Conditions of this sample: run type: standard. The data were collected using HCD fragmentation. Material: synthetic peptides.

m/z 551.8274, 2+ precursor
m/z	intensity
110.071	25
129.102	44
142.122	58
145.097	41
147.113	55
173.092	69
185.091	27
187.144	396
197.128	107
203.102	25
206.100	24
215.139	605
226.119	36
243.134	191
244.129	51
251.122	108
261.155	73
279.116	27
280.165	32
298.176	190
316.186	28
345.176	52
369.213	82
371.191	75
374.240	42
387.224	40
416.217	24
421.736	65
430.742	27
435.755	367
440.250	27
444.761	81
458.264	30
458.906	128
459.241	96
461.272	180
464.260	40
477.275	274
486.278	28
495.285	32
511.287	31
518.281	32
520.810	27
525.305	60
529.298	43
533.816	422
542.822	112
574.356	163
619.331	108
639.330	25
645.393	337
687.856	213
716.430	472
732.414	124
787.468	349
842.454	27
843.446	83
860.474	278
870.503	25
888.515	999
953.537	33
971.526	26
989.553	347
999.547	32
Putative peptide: ITTAAALSLNK
Probability correct: 99%
Molecular formula: C48H87N13O16
Theoretical neutral mass: 1101.6394 Da
Mass error: +0.8 ppm
Observed mass: 1101.640 Da
Ion assignments: 129.102 y1-H2O+, 145.097 int TA-CO, 147.113 y1+, 173.092 int TA, 185.091 int TT-H2O, 187.144 a2+, 197.128 b2-H2O+, 203.102 int TT, 215.139 b2+, 244.129 y2-NH3+, 261.155 y2+, 298.176 b3-H2O+, 316.186 b3+, 345.176 int TTAA, 369.213 b4-H2O+, 374.240 y3+, 387.224 b4+, 435.755 y9-H2O++, 440.250 b5-H2O+, 444.761 y9++, 458.264 b5+, 461.272 y4+, 486.278 y10-H2O++, 495.285 y10++, 511.287 b6-H2O+, 529.298 b6+, 542.822 precursor-H2O++, 574.356 y5+, 645.393 y6+, 716.430 y7+, 787.468 y8+, 870.503 y9-H2O+, 888.515 y9+, 989.553 y10+